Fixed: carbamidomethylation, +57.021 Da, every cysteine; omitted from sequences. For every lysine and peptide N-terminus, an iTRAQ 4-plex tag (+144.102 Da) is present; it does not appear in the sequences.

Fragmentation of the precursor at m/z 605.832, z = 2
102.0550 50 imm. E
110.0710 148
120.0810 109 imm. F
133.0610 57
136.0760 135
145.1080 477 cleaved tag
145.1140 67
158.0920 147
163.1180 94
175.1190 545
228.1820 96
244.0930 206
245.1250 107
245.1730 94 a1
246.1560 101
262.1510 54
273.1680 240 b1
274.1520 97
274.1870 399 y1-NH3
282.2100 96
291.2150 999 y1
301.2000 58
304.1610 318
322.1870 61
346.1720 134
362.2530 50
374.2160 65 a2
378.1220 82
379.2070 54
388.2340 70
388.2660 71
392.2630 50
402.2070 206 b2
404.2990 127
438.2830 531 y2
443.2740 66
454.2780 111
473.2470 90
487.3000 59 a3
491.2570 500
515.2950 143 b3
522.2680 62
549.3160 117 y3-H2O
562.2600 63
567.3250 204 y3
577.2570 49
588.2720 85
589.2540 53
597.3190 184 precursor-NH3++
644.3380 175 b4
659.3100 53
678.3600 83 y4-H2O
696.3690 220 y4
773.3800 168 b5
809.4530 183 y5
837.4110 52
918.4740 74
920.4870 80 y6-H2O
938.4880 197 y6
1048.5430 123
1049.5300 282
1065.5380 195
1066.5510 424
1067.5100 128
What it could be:
- QELEEFK | 99%
Formula: C49[13C]6H87N11[15N]2O17 | Calculated mass: 1209.6485 Da | Bond coverage: 6 of 6 | Protein: Protein PET100 homolog, mitochondrial (Pet100, P0DJE0) | Location: 51-57 | Species: Mus musculus | Observed mass: 1209.649 Da | Order not shown by the fragments: none

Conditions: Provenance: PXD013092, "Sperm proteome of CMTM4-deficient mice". Source organism: Mus musculus. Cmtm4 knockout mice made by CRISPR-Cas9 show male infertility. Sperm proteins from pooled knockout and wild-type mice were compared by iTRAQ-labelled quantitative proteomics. The sample: material: sperm; itraq mix: Cmtm4 knockout and wild type. The proteins were cleaved with trypsin. The experiment used Q Exactive as its mass spectrometer.